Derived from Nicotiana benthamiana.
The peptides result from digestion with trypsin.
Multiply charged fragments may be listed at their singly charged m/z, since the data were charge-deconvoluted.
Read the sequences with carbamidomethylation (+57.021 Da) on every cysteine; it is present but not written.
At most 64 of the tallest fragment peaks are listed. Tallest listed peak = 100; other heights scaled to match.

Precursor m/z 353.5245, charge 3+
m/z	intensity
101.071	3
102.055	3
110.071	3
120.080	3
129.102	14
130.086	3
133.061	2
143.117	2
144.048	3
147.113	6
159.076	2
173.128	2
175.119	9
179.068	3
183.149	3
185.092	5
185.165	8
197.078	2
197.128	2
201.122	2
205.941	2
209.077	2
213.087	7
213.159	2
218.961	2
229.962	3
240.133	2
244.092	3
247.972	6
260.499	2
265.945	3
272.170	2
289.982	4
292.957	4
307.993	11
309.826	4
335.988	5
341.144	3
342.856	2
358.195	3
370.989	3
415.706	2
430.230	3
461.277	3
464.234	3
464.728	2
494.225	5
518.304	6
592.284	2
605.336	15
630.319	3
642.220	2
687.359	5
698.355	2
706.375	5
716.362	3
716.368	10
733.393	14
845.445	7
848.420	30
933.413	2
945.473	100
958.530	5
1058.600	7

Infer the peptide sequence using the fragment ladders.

Precursor m/z 353.5245, charge 3+, neutral mass 1057.552 Da.

Series: y; read from: C-terminus; start: water plus a proton (19.018):
y1 175.119: +156.101 = R
y? 518.304: +343.185 = a gap, not read here
y? 605.336: +87.032 = S
y? 733.393: +128.057 = Q
y? 848.420: +115.027 = D
y? 945.473: +97.053 = P
End of the y ladder to MH+: 113.09 = L/I

These steps get as far as LPDQS<343.185>R, leaving the gaps open. Leu and Ile weigh the same, so both are written L.

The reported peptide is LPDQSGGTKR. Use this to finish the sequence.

Gap 343.185 -> GGTK (343.186)
Calculated mass 1057.552 Da; observed 1057.552 Da.

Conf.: 99%
Peak annotations:
- imm(Q), 101.071
- internal GT, 159.076
- y1, 175.119
- a2, 183.149
- internal PD-CO, 185.092
- internal PD, 213.087
- internal DQ, 244.092
- internal PDQ, 341.144
- y7-H2O++, 358.195
- y8-H2O++, 415.706
- y9-H2O++, 464.234
- y9-NH3++, 464.728
- y5, 518.304
- y6, 605.336
- y7-NH3, 716.368
- y7, 733.393
- y8, 848.420
- y9, 945.473